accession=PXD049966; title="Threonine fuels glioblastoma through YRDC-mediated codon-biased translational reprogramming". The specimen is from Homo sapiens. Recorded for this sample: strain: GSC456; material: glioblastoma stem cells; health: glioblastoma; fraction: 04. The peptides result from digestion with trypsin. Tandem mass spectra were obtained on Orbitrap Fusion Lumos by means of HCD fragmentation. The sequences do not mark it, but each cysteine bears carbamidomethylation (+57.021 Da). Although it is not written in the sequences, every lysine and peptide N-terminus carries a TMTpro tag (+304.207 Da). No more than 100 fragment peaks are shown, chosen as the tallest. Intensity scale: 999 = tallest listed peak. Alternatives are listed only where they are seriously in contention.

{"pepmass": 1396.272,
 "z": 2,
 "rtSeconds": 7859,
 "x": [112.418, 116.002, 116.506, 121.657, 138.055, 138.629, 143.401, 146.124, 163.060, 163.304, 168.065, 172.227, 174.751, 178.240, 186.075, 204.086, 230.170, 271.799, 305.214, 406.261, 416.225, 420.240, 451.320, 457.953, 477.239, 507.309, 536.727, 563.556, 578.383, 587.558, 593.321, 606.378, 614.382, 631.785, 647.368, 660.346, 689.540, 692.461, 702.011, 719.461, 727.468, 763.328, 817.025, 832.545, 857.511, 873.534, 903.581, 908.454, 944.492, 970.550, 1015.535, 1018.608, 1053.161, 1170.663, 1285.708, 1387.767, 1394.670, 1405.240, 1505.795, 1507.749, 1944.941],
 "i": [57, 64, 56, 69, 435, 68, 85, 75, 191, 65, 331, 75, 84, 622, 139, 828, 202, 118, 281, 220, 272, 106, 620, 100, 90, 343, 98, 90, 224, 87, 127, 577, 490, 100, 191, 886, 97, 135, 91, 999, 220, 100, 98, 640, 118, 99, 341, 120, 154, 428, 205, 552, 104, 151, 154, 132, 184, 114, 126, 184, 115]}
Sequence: TTVLLADINDFNTVNEIYK
Probability: 99%
Mods: only the fixed ones; Bond coverage: 12 of 18; Protein match: 2-iminobutanoate/2-iminopropanoate deaminase (RIDA, P52758); Precursor neutral mass: 2790.529 Da; Stretches of unproven order: I8-N12, T13-V14, N15-E16
Peak identities:
- whole tag, 305.214
- b1, 406.261
- y1, 451.320
- b2, 507.309
- a3, 578.383
- b3, 606.378
- y2, 614.382
- b4, 719.461
- y3, 727.468
- b5, 832.545
- b6, 903.581
- y5, 970.550
- b7, 1018.608
- y7, 1170.663
- prec-NH3 2+, 1387.767